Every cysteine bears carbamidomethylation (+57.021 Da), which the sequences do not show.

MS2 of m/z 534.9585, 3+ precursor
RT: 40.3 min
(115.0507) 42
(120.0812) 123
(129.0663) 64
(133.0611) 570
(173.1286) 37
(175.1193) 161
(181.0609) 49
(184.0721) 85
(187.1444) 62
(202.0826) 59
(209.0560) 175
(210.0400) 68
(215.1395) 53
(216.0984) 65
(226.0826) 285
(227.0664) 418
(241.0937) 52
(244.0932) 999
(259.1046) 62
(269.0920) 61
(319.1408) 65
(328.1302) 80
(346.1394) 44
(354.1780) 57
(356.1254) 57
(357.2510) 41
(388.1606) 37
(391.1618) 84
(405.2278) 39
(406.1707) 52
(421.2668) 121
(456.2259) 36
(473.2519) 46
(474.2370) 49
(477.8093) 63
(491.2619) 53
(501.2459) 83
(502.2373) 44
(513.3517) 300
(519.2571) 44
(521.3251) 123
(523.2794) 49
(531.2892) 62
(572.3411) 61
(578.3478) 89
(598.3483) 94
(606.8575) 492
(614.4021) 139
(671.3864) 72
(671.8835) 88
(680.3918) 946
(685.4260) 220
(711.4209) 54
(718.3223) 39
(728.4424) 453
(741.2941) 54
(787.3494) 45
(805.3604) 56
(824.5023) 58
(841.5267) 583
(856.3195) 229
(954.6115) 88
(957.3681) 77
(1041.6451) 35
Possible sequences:
1. DQFGNSIINTPLKR (0.99)
Theoretical neutral mass: 1601.8526 Da | Share of listed intensity explained: 69% | Protein match: Sentrin-specific protease 6 (SENP6, Q9GZR1) | Location: 407-420 | Species: Homo sapiens | Measured neutral mass: 1601.854 Da | Residues the ladder does not order: D1-Q2, P11-K13
Fragment matches:
120.08 → imm F
175.12 → y1
184.07 → internal NS-H2O
202.08 → internal NS
216.10 → a2
226.08 → b2-H2O
227.07 → b2-NH3
241.09 → internal GNS-H2O
244.09 → b2
259.10 → internal GNS
319.14 → internal FGN
391.16 → b3
406.17 → internal FGNS
421.27 → y7^2
477.81 → y8^2
513.35 → y4
521.33 → y9^2
578.35 → y10^2
598.35 → y11-NH3^2
606.86 → y11^2
614.40 → y5
671.39 → y12-H2O^2
671.88 → y12-NH3^2
680.39 → y12^2
711.42 → y6-NH3
728.44 → y6
824.50 → y7-NH3
841.53 → y7
954.61 → y8
1041.65 → y9

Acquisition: Species sampled: Homo sapiens. Peptides were produced with trypsin as the protease. MS/MS fragmentation: HCD.